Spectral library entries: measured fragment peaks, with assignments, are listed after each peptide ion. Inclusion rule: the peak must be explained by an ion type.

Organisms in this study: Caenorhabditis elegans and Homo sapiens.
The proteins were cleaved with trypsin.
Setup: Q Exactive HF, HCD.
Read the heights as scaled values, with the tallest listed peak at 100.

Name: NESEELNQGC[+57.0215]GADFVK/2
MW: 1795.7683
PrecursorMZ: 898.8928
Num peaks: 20
129.103 45 y(1)-H2O
130.087 28 y(1)-NH3
147.113 78 y(1)
216.098 41 a(2)
226.082 35 b(2)-H2O
244.093 100 b(2)
246.179 18 y(2)
313.116 22 b(3)-H2O
328.113 15 internal ESE-H2O
346.125 38 internal ESE
393.250 16 y(3)
508.276 24 y(4)
589.208 15 b(5)
636.338 23 y(6)
796.367 17 y(7)
1095.487 63 y(10)
1208.570 45 y(11)
1337.613 29 y(12)
1466.649 18 y(13)
1553.680 21 y(14)
Assignment confidence: 0.99

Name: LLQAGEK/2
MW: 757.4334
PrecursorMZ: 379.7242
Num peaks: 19
84.045 6 imm. E-H2O
84.081 13 imm. K-NH3
86.097 100 imm. L/I
101.072 8 imm. Q
102.055 4 imm. E
129.102 19 y(1)-H2O
130.087 15 y(1)-NH3
147.113 25 y(1)
199.181 27 a(2)
227.176 3 b(2)
257.635 2 y(5)-H2O 2+
258.142 6 y(2)-H2O
333.176 10 y(3)
386.167 3 internal QAGE
404.214 12 y(4)
514.265 6 y(5)-H2O
515.245 14 y(5)-NH3
532.274 7 y(5)
645.353 9 y(6)
Assignment confidence: 0.98

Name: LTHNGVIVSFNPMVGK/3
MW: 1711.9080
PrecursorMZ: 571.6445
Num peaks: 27
120.081 100 imm. F
129.103 60 y(1)-H2O
130.087 25 y(1)-NH3
147.113 53 y(1)
186.124 9 y(2)-H2O
187.108 18 y(2)-NH3
204.136 38 y(2)
215.140 16 b(2)
271.142 12 internal NGV
303.204 43 y(3)
328.168 22 internal PMV
349.151 11 internal SFN
352.198 14 b(3)
408.199 19 internal HNGV
434.243 12 y(4)
442.216 10 internal NPMV
523.263 20 b(5)
531.297 91 y(5)
594.339 26 a(6)
604.319 15 b(6)-H2O
605.306 15 b(6)-NH3
622.332 94 b(6)
645.336 23 y(6)
735.417 53 b(7)
792.400 12 y(7)
879.443 48 y(8)
978.503 15 y(9)
Assignment confidence: 0.99